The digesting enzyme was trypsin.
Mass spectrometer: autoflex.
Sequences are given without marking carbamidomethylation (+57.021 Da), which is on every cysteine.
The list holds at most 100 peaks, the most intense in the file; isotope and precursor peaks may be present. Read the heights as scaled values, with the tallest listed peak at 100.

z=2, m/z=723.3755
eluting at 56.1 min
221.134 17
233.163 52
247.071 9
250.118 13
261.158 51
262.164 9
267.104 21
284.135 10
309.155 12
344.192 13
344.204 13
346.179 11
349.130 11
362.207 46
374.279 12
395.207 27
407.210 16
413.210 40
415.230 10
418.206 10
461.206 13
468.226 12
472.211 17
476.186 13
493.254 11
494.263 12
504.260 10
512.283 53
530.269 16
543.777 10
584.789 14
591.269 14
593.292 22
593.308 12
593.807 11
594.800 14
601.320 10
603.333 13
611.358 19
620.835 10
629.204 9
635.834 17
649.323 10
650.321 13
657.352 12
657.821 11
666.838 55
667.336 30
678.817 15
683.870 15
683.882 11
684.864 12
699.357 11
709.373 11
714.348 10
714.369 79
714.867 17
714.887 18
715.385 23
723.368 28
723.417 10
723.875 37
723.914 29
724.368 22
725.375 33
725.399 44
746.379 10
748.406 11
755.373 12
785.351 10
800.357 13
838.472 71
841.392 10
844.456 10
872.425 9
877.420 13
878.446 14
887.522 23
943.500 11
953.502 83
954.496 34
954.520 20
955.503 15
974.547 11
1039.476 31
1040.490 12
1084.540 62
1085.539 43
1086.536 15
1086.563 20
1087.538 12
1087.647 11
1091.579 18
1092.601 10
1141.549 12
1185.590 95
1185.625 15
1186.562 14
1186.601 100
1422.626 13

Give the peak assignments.
a2 233.163; b2 261.158; b2 iso1 262.164; b3-H2O 344.192; b3 362.207; y3-H2O 395.207; y3 413.210; int(TMDL) 461.206; b4 493.254; y4-H2O 494.263; y4 512.283; y10-NH3²⁺ 584.789; y10²⁺ 593.308; y10²⁺ iso1 593.807; y5 611.358; b11²⁺ 650.321; y11-H2O²⁺ 657.821; y11²⁺ 666.838; y11²⁺ iso1 667.336; p-H2O²⁺ 714.369; p-H2O²⁺ iso1 714.867; y6 725.399; y7 838.472; y8 953.502; y9 1084.540; y9 iso1 1085.539; y9 iso2 1086.536; y9 iso3 1087.538; y10 1185.590; y10 iso1 1186.601

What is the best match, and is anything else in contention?
LFTMDLNVVEHK
Confidence: 99%

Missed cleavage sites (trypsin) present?
Zero missed sites.

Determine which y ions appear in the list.
y3, y4, y5, y6, y7, y8, y9, y10 and y11.